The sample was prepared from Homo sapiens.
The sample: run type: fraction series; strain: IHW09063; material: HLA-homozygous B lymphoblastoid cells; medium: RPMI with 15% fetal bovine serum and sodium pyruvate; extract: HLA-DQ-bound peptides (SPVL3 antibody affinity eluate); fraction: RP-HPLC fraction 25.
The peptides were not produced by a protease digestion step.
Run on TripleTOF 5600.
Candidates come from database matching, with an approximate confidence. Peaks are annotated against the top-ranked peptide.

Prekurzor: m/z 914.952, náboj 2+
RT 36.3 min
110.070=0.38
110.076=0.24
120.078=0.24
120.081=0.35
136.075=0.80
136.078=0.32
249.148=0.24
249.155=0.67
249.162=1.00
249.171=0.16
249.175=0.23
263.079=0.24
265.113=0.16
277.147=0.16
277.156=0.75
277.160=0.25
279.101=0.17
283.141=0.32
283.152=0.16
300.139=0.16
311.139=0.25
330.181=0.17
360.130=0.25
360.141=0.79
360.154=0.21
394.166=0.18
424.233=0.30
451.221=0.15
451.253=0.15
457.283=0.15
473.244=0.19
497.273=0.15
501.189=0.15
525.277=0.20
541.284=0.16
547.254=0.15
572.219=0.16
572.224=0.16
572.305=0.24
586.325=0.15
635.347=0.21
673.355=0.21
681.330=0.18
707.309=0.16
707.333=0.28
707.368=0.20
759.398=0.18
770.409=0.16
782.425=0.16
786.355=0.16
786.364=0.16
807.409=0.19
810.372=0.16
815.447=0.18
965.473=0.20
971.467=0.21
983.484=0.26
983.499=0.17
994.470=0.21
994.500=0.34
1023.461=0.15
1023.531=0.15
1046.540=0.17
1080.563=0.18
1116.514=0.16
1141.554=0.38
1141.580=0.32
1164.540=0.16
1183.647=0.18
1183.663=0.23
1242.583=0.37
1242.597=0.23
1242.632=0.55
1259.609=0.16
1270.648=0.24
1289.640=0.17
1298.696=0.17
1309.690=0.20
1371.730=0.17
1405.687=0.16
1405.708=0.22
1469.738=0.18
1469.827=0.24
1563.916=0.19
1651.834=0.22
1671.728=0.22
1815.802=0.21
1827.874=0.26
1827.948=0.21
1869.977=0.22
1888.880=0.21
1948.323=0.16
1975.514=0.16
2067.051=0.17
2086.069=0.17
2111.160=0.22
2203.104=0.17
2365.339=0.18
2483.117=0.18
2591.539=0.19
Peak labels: 110.070 -> imm H, 120.081 -> imm F, 136.075 -> imm Y, 249.162 -> a2, 263.079 -> y2, 277.156 -> b2, 360.141 -> y3, 424.233 -> b3, 525.277 -> int. IFYT, 707.333 -> y6, 994.470 -> y9, 1023.461 -> b8, 1141.554 -> y10, 1242.597 -> y11, 1259.609 -> b10, 1405.687 -> y12, 1469.738 -> b12
Peptide: YIFYTFSTVHPIPDE
Confidence: very high
Calculated monoisotopic mass: 1827.8720 Da
Protein: CD44 antigen (CD44, P16070)
Protein's organism: Homo sapiens
Measured neutral mass: 1827.889 Da
Residues the ladder does not order: Y1-I2, S7-T8, P11-I12, D14-E15